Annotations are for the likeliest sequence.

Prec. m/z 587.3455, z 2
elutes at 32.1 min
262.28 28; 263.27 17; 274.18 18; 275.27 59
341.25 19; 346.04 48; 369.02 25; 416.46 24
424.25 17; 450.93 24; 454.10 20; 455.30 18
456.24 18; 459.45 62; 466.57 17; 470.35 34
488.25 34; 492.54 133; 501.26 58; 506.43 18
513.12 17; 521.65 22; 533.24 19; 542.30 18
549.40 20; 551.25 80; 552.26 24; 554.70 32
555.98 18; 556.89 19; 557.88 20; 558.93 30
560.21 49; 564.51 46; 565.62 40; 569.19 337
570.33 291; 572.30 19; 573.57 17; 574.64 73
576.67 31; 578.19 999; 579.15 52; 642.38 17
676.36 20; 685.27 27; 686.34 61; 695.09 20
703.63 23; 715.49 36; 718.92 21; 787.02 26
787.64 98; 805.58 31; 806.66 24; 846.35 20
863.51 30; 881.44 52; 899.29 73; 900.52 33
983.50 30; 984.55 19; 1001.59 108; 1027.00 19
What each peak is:
- y3 +GAK, 275.27
- y5 +LA, 459.45
- y7 +VQ, 686.34
- y8 +T, 787.64
- y10 +TL, 1001.59
- b5, 488.25
- b7 +VQ, 715.49
- y10-H2O, 983.50
- y10-H2O++, 492.54
- b5-H2O, 470.35
- b6-H2O, 569.19
- b9-H2O, 881.44
- prec-H2O++, 578.19
Peptide call: TATLTVQLAGAK
Confidence: 0.99
Formula: C51H92N14O17
Monoisotopic mass: 1172.6765 Da
Bonds covered: 5 of 11
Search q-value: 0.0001
Neutral mass: 1172.676 Da
Order not shown by the fragments: T1-A2, T3-L4, V6-Q7, L8-A9, G10-K12

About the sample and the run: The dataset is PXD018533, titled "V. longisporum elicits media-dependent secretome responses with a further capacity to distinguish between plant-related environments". Source organism: Verticillium longisporum. Cleaved with trypsin. Fragment spectra were generated by CID and measured on LTQ Orbitrap Velos. Fragment masses are of low resolution, good to about 0.5 m/z.